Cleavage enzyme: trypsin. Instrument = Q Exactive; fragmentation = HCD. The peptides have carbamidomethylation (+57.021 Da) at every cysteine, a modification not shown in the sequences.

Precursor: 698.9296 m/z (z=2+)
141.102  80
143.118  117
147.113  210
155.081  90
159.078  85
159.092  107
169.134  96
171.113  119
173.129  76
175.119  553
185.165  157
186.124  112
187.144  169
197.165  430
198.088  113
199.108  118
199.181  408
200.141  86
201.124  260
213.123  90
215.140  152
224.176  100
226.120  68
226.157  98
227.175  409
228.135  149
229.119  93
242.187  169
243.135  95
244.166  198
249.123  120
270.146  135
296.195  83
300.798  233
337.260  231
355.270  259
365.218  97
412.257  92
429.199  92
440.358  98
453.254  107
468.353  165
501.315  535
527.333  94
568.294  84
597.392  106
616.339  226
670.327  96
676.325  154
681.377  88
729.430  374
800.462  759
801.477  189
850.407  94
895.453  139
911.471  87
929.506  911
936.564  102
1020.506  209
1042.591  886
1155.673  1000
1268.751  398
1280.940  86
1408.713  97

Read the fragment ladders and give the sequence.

Precursor (2+) at m/z 698.9296: neutral mass 1395.845 Da.

The y series goes from the C-terminus, and its starting value is water plus a proton (19.018):
y1 175.119: +156.101 = R
y(n) 501.315: +326.196 = an unresolved gap
y(n) 616.339: +115.024 = D
y(n) 729.430: +113.091 = L/I
y(n) 800.462: +71.032 = A
y(n) 929.506: +129.044 = E
y(n) 1042.591: +113.085 = L/I
y(n) 1155.673: +113.082 = L/I
y(n) 1268.751: +113.078 = L/I
Going from the last y ion to the whole peptide (MH+): 128.10 = K

Starting from a proton (1.007), the b series reads from the N-terminus:
b2 242.187: +241.180 = a gap that fits K + L/I (order open)
b3 355.270: +113.083 = L/I
b4 468.353: +113.083 = L/I
b5 597.392: +129.039 = E

Result: KLLLEALD[gap 326.196]R, incomplete where a mass is shown. Read L as L or I.

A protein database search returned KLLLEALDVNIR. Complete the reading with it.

326.196 = VNI (calculated 326.195)
The peptide's calculated mass is 1395.845 Da.

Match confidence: high, 99%
Annotation: y1 = 175.119; y4 = 501.315; y5 = 616.339; y6 = 729.430; y6++ = 365.218; y7 = 800.462; y8 = 929.506; y9 = 1042.591; y10 = 1155.673; y11 = 1268.751; b2 = 242.187; b3 = 355.270; b4 = 468.353; b5 = 597.392; b2-H2O = 224.176; b3-H2O = 337.260; a4 = 440.358; internal LL-CO = 199.181; internal NI-CO = 200.141; internal LD-CO = 201.124; internal LE-CO = 215.140; internal LL = 227.175; internal NI = 228.135; internal LD = 229.119; internal LE = 243.135; internal EALD = 429.199